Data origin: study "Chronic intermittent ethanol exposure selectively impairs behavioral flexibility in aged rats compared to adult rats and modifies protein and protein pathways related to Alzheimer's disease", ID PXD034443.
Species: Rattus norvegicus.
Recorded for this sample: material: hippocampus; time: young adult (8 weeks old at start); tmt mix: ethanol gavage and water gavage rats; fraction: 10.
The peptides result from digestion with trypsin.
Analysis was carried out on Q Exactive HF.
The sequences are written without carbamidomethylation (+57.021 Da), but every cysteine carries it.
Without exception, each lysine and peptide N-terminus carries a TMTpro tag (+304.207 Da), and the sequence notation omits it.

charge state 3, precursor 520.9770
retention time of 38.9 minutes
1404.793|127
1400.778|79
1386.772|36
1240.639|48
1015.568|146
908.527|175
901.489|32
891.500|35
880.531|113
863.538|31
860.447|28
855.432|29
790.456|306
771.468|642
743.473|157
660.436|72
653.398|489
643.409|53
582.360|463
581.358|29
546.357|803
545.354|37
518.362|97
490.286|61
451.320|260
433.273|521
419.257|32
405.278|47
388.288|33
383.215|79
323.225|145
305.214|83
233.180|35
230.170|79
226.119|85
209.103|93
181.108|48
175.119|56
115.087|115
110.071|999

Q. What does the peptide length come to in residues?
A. Length: 8 residues.

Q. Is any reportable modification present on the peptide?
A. None.

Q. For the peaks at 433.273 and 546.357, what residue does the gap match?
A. Spacing 113.084 -> leucine or isoleucine (L/I), residue mass 113.084.

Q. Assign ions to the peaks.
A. Imm-H (110.071) | int. HA-CO (181.108) | int. HA (209.103) | int. PQ (226.119) | intact tag (305.214) | a(1) (405.278) | b(1) (433.273) | y(1) (451.320) | b(6)^2+ (490.286) | a(2) (518.362) | b(2) (546.357) | y(2) (582.360) | b(3) (643.409) | y(3) (653.398) | a(4) (743.473) | b(4) (771.468) | y(4) (790.456) | a(5) (880.531) | b(5)-NH3 (891.500) | y(5)-NH3 (901.489) | b(5) (908.527) | y(6) (1015.568)

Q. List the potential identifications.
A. QLPQHAMK (0.99)

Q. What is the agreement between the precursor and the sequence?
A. Referenced to the computed m/z of 520.9774, the error is -0.7 ppm.

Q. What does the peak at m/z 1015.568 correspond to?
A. Peak at m/z 1015.568, assigned y(6): the last 6 residues (PQHAMK), charge 1+.